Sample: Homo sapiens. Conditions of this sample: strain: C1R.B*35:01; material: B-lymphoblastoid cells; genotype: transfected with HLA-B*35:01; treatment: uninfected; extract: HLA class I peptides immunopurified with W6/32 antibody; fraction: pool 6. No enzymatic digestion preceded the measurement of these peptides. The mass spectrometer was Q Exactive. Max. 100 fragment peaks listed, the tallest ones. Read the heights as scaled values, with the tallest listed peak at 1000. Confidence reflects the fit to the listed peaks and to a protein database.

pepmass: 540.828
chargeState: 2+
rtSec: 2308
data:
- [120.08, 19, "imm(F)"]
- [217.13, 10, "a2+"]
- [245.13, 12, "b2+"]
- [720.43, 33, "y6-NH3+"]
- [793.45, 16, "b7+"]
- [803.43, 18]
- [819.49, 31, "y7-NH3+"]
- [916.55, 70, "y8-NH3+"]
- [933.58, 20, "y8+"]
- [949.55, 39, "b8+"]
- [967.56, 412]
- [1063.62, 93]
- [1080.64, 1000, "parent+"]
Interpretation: FPVGRVHRL
Estimated confidence: very likely
PTMs: none
Formula: C50H81N17O10
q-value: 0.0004
Observed mass: 1079.641 Da
Order not shown by the fragments: V3-H7